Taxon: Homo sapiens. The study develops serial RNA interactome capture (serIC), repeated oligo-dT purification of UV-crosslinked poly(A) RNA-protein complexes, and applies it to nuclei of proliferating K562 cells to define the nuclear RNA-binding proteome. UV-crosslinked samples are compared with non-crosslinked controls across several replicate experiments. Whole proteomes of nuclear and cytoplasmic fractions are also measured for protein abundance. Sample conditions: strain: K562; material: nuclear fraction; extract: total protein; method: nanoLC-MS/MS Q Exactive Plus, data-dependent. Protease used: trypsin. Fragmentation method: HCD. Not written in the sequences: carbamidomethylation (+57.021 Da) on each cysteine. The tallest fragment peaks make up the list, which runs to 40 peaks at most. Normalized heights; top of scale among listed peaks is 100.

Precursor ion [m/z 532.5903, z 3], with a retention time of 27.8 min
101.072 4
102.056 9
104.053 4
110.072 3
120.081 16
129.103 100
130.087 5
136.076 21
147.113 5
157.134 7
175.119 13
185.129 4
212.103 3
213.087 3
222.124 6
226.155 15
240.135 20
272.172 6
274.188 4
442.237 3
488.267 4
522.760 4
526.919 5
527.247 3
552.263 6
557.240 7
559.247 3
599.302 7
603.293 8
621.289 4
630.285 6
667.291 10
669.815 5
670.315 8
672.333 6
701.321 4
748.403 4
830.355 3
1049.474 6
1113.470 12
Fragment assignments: 175.12: y1, 274.19: y2, 552.26: y4, 667.29: y5, 830.36: y6, 1113.47: y9, 557.24: y9^2+, 621.29: y10^2+, 669.82: y11^2+, 488.27: y4-64, 603.29: y5-64, 1049.47: y9-64, 240.14: b2-18, 748.40: b7-18, 102.06: a1, 526.92: parent-17^3+, 672.33: internal PKPDAY, 104.05: immonium M, 136.08: immonium Y
Assignment: EKPKPDAYDM(+15.99)MVR
Estimated probability: 0.50
Not ruled out: EKPKPDAYDMM(+15.99)VR (confidence 0.45)
The peaks do not settle the modification site.
Measured neutral mass: 1594.749 Da